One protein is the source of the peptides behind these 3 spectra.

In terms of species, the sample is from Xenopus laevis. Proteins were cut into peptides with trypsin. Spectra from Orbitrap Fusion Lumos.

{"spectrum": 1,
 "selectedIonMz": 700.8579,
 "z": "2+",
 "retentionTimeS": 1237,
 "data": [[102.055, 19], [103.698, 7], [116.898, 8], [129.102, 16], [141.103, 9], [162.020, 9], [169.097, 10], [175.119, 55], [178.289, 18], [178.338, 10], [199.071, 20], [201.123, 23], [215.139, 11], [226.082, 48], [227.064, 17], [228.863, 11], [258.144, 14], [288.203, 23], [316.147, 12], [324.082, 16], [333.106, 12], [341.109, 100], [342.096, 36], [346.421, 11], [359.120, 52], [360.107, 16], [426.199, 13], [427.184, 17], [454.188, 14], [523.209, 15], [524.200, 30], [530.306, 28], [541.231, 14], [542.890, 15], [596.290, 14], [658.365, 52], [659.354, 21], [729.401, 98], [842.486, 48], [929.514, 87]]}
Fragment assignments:
y1 175.119
y2 288.203
y4 530.306
y5 658.365
y6 729.401
y7 842.486
y8 929.514
b3 359.120
b2-H2O 226.082
b2-NH3 227.064
b3-H2O 341.109
b3-NH3 342.096
b4-H2O 454.188
b5-H2O 541.231
a1 102.055
int LS 201.123
Peptide candidates:
1) ENDLSLAQNQLR: 99%

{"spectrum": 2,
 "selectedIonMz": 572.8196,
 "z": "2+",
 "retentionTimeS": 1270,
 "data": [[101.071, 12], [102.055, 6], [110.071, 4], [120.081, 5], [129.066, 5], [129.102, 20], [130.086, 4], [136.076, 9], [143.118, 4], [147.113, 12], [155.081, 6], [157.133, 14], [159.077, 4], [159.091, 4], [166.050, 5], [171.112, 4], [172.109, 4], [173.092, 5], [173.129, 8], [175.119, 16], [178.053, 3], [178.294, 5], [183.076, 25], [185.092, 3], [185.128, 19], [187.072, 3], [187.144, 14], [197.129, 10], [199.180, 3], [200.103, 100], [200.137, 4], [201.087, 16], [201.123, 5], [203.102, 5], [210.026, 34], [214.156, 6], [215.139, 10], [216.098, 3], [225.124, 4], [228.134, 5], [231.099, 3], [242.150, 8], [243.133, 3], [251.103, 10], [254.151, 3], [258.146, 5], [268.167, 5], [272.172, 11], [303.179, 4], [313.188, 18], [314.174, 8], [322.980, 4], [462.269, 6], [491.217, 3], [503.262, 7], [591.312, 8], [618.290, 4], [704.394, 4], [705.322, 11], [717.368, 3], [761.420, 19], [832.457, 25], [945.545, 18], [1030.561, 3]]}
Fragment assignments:
y1 175.119
y4 462.269
y5 591.312
y6 704.394
y7 761.420
y8 832.457
y9 945.545
b2 200.103
b3 313.188
b2-NH3 183.076
a2 172.109
int IAG 242.150
immonium Q 101.071
immonium E 102.055
Peptide candidates:
1) AQIAGLESSLR: 99%

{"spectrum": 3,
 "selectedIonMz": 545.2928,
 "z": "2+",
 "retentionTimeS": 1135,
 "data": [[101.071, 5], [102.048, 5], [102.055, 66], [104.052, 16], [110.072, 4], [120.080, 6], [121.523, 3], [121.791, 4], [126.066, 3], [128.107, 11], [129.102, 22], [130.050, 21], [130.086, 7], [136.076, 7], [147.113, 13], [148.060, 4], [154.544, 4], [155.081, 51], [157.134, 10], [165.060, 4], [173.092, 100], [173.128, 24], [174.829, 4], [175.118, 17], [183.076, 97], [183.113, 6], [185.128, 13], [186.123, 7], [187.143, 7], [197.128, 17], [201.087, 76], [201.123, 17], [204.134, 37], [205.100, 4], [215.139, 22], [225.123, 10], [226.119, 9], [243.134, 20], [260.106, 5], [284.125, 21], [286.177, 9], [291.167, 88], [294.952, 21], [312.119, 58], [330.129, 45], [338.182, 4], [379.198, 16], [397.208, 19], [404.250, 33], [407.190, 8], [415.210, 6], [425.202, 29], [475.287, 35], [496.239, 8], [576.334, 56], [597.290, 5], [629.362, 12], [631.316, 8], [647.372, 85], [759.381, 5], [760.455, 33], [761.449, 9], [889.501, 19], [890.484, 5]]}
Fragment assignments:
y1 147.113
y2 204.134
y3 291.167
y4 404.250
y5 475.287
y6 576.334
y7 647.372
y8 760.455
y9 889.501
b2 201.087
b3 330.129
y1-H2O 129.102
y1-NH3 130.086
y2-H2O 186.123
y7-H2O 629.362
b2-H2O 183.076
b3-H2O 312.119
b4-H2O 425.202
b5-H2O 496.239
b6-H2O 597.290
a1 102.055
a2 173.092
int LA-CO 157.134
int LS-CO 173.128
int LS-H2O 183.113
int LA 185.128
int LS 201.123
int EL-CO 215.139
int EL-H2O 225.123
int EL 243.134
int LAT 286.177
Peptide candidates:
1) EAELATALSGK: 99%

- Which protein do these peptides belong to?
  Lamin-B3 (lmnb3.L, P10999).

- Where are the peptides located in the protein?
  ENDLSLAQNQLR (123-134), EAELATALSGK (144-154), AQIAGLESSLR (166-176).

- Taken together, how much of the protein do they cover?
  They account for 34 of the protein's 583 residues (6%).